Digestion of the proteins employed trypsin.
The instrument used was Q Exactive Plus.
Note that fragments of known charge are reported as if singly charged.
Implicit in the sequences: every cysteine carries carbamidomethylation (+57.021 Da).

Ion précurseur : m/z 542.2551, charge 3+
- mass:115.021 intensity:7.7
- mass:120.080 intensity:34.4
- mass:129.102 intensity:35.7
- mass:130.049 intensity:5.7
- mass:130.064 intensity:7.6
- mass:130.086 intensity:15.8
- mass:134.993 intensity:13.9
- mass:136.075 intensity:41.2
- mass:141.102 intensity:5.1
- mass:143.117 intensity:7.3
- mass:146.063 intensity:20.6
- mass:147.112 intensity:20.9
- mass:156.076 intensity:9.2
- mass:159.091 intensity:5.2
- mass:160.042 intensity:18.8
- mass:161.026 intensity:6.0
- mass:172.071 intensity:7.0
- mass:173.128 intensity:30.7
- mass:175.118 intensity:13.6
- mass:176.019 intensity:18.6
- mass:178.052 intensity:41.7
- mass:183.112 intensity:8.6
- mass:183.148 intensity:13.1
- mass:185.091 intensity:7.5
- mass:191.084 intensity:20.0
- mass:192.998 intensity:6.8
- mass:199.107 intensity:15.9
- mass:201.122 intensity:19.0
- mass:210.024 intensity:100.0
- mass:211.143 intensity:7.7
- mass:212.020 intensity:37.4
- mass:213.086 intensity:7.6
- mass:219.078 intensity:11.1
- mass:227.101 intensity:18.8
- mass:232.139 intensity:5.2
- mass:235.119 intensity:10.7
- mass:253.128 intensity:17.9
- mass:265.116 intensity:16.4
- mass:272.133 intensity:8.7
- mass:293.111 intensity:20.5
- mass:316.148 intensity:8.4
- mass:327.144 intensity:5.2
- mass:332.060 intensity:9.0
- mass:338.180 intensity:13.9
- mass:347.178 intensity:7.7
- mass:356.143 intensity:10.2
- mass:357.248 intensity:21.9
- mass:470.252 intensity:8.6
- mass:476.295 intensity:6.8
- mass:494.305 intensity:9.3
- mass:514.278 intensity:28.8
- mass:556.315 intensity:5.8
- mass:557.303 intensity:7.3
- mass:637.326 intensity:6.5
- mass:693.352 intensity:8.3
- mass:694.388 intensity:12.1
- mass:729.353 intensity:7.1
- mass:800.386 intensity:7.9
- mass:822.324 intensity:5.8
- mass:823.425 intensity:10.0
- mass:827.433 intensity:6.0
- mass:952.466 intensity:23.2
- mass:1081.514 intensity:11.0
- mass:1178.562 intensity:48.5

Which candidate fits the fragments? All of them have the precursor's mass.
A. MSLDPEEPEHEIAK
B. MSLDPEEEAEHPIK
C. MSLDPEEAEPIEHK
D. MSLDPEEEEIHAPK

The answer is B. Ion types: b and y; matched: 6 for A, 9 for B, 6 for C and 7 for D.

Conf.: near certain
Fragment assignments: [(1178.56, "y10+"), (129.10, "y1-H2O+"), (952.47, "y8+"), (357.25, "y3+"), (147.11, "y1+"), (191.08, "a2+"), (130.09, "y1-NH3+"), (694.39, "y6+"), (219.08, "b2+"), (1081.51, "y9+"), (356.14, "internal-PEE"), (823.43, "y7+"), (494.31, "y4+"), (316.15, "internal-SLD"), (476.30, "y4-H2O+")]